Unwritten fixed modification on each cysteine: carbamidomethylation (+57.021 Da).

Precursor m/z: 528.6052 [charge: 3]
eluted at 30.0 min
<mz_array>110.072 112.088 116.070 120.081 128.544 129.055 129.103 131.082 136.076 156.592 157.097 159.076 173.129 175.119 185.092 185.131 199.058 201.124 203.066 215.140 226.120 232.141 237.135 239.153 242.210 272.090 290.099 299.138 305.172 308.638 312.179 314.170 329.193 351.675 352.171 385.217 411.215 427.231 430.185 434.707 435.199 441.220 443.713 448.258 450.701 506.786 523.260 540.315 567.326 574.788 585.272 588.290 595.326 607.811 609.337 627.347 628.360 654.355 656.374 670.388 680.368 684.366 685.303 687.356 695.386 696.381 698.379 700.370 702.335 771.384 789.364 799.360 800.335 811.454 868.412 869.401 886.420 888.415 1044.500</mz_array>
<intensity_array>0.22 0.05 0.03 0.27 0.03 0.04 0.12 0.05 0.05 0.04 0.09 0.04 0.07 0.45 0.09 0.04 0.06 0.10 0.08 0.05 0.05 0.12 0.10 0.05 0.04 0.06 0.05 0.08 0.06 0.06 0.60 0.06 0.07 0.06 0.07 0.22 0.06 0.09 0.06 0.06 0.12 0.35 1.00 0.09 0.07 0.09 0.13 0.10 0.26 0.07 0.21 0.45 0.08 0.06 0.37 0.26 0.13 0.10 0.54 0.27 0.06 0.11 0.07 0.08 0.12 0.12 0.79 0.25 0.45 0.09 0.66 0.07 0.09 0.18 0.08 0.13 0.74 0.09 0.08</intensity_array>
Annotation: y1 +R = 175.119; y2 +H = 312.179; y2++ = 156.592; y3 +E = 441.220; y4 +F = 588.290; y5 +N = 702.335; y5++ = 351.675; y6 +S = 789.364; y7 +P = 886.420; y7++ = 443.713; b3 +(ac)-RVE = 427.231; b4 +I = 540.315; b5 +S = 627.347; b6 +A = 698.379; y5-NH3 = 685.303; y7-H2O = 868.412; y7-NH3 = 869.401; y7-H2O++ = 434.707; y7-NH3++ = 435.199; b5-H2O = 609.337; b5-H2O++ = 305.172; b6-H2O = 680.368; a6 = 670.388; int. SA-CO = 131.082; int. PS-CO = 157.097; int. SA = 159.076; int. IS-CO = 173.129; int. PS = 185.092; int. IS = 201.124; int. PSN = 299.138; H immonium = 110.072; R-NH3 immonium = 112.088; F immonium = 120.081
Best hit: (ac)-RVEISAPSNFEHR
P(correct): 99%
Lower-ranked matches: n/a
Modified residues: acetylation on the N-terminus
Molecular formula: C68H106N22O22
Theoretical neutral mass: 1582.7852 Da
Intensity explained: 64%
Bond coverage: 10 of 12
Protein: Serine/threonine-protein kinase PAK 4 (PAK4, O96013)
Location: 8-20
Order not shown by the fragments: R1-E3

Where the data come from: Source organism: Homo sapiens. Digestion: trypsin. The fragmentation method was HCD.